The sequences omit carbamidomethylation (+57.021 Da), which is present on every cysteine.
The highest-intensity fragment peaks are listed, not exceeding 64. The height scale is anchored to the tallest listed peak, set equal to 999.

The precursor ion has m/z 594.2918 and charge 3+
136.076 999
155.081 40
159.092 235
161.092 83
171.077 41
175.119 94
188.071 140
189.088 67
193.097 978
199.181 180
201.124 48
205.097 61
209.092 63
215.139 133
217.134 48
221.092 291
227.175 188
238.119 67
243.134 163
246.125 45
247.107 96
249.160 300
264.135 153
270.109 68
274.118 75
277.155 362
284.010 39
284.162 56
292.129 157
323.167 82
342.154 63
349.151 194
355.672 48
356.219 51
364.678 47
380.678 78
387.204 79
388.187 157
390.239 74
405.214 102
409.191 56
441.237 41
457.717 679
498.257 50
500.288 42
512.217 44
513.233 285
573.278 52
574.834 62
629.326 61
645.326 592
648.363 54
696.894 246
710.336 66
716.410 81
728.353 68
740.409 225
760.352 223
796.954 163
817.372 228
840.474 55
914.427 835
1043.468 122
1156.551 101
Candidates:
1) GYQYLLEPGDFRHW, probability 0.99
Mods: none
Molecular formula: C85H113N21O22
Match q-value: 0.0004
Neutral mass: 1779.854 Da
Order not fixed by the main ion series: G1-Y2
Annotation:
ion	m/z
immonium Y	136.076
internal PG	155.081
immonium W	159.092
a2	193.097
internal LL-CO	199.181
y1	205.097
internal LE-CO	215.139
b2	221.092
internal LL	227.175
internal LE	243.134
internal YL-CO	249.160
internal YQ-CO	264.135
internal PGD	270.109
internal YL	277.155
internal YQ	292.129
y4²⁺	323.167
y2	342.154
b3	349.151
internal LLE	356.219
y5²⁺	380.678
internal YLL	390.239
internal QYL	405.214
y6²⁺	409.191
internal FRH	441.237
y7²⁺	457.717
y3	498.257
b4	512.217
y8-H2O²⁺	513.233
internal PGDFR	573.278
y4	645.326
internal PGDFRH	710.336
y5	760.352
y6	817.372
y7	914.427
y8	1043.468
y9	1156.551

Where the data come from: The sample was taken from Homo sapiens. Recorded for this sample: material: lens fiber cells; extract: urea-insoluble fraction; lens region: inner nucleus. Proteolytic enzyme: trypsin. Peptides were fragmented with HCD and the spectra were recorded on Q Exactive.